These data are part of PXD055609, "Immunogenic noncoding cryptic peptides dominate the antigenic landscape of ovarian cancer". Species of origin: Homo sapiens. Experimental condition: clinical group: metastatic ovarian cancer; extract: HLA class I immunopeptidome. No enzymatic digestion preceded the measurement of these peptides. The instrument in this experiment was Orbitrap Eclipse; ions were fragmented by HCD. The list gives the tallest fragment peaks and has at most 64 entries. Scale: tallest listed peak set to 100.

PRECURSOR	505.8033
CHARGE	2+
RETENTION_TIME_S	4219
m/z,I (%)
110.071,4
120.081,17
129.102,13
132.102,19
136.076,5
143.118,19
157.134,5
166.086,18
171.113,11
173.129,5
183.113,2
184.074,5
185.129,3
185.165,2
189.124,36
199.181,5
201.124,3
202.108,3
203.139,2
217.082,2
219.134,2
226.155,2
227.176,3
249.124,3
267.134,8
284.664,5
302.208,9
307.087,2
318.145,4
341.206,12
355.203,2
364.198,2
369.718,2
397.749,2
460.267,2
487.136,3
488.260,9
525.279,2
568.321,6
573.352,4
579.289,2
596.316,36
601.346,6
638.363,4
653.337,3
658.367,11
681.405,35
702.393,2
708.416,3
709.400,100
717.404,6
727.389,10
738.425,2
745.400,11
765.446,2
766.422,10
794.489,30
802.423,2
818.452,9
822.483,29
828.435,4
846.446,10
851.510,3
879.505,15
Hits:
1. APRDGVIIGL (confidence 0.99)
Modified residues: none
Formula: C45H79N13O13
Error: +0.0 ppm
Intensity explained: 58%
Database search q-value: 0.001
From protein: Solute carrier family 38 member 10 (SLC38A10, Q9HBR0)
Taxon: Homo sapiens
Order not shown by the fragments: A1-G5
What each peak is:
| m/z | ion |
|---|---|
| 132.102 | y1 |
| 189.124 | y2 |
| 302.208 | y3 |
| 249.124 | b5(2+) |
| 596.316 | b6 |
| 709.400 | b7 |
| 355.203 | b7(2+) |
| 822.483 | b8 |
| 879.505 | b9 |
| 171.113 | y2-H2O |
| 579.289 | b6-NH3 |
| 568.321 | a6 |
| 681.405 | a7 |
| 794.489 | a8 |
| 851.510 | a9 |
| 199.181 | internal-II-CO |
| 227.176 | internal-II |
| 525.279 | internal-PRDGV |
| 638.363 | internal-PRDGVI |